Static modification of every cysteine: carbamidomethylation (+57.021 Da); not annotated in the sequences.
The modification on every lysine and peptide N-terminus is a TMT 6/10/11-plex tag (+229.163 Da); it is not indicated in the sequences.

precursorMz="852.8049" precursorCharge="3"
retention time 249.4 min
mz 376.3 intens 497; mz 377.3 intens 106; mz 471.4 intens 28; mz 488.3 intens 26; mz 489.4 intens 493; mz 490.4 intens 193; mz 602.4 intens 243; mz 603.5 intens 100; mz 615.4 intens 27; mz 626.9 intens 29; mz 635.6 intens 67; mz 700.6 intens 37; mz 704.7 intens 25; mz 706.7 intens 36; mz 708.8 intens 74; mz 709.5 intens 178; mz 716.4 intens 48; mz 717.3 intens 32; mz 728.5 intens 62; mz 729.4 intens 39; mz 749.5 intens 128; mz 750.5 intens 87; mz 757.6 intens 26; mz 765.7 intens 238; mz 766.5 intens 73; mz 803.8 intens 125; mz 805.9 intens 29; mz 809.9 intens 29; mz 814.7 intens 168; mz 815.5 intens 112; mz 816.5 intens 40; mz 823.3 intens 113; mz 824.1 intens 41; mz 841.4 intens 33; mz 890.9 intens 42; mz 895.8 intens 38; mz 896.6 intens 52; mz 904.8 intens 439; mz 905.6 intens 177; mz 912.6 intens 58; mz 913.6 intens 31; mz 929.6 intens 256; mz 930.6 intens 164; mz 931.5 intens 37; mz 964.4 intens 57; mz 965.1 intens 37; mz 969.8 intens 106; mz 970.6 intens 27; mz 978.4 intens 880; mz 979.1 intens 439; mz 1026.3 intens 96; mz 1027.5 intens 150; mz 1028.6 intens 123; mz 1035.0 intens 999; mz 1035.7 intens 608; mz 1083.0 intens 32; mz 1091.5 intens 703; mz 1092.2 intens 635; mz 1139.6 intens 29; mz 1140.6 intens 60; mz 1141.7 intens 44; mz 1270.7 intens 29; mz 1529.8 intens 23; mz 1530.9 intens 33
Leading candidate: ASLNLSNPQDFIDYFLIK
Match probability: 99%
PTMs: only the fixed ones
Chemical formula: C114[13C]8H188N24[15N]2O33
Calculated mass: 2555.4041 Da
Precursor error: -4.4 ppm
Matched intensity: 64%
Bonds covered: 11 of 17
Measured neutral mass: 2555.393 Da
Fragment annotation: 376.3 [y1], 489.4 [y2], 602.4 [y3], 749.5 [y4], 912.6 [y5], 1027.5 [y6], 1140.6 [y7], 1530.9 [y10], 814.7 [y11++], 615.4 [b4], 728.5 [b5], 929.6 [b7], 708.8 [b11++], 1529.8 [b12], 823.3 [b13++], 904.8 [b14++], 978.4 [b15++], 1035.0 [b16++], 1091.5 [b17++], 471.4 [y2-H2O], 1270.7 [y8-NH3], 765.7 [b12++ or y10++], 377.3 [y1 isotope], 490.4 [y2 isotope], 603.5 [y3 isotope], 729.4 [b5 isotope], 913.6 [y5 isotope], 930.6 [b7 isotope], 1141.7 [y7 isotope]

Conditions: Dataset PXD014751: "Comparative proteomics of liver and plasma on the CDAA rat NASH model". Taxonomy: Rattus norvegicus. Conditions of this sample: strain: Han Wistar (RjHan:WI); time: 12 weeks on diet; diet: CDAA and CSAA animals mixed in one TMT plex. Protein cleavage by trypsin. Spectra were recorded on Orbitrap Fusion Lumos using CID fragmentation. Fragment masses are of low resolution, good to about 0.5 m/z.